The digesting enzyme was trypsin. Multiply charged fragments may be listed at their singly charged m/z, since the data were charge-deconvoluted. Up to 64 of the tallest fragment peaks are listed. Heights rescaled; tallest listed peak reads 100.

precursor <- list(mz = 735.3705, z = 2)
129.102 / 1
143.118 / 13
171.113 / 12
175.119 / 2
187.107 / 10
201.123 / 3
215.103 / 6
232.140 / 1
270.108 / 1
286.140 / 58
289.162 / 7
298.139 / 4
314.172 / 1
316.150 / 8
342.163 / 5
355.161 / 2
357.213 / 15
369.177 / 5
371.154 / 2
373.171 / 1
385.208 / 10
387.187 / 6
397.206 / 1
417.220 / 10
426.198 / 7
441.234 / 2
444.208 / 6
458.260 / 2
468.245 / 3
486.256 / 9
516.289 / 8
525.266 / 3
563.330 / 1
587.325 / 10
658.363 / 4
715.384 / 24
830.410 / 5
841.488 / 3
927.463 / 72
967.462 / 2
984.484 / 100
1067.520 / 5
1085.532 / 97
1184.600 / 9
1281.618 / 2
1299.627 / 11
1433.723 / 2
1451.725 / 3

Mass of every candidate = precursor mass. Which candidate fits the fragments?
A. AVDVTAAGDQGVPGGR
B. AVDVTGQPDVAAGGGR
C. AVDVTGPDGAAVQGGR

C
How many b and y ions match? 11 for A, 14 for B and 18 for C.

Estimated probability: 0.99
Peak annotations:
- 143.12: a2
- 171.11: b2
- 175.12: y1
- 187.11: internal VD-CO
- 201.12: internal VT
- 215.10: internal VD
- 232.14: y2
- 270.11: internal GPD
- 286.14: b3
- 289.16: y3
- 298.14: internal DVT-H2O
- 314.17: internal VDV
- 316.15: internal DVT
- 357.21: a4
- 371.15: internal TGPD
- 373.17: internal DVTG
- 385.21: b4
- 417.22: y4
- 458.26: a5
- 468.25: b5-H2O
- 486.26: b5
- 516.29: y5
- 525.27: b6-H2O
- 587.33: y6
- 658.36: y7
- 715.38: y8
- 830.41: y9
- 927.46: y10
- 967.46: y11-NH3
- 984.48: y11
- 1067.52: y12-H2O
- 1085.53: y12
- 1184.60: y13
- 1281.62: y14-H2O
- 1299.63: y14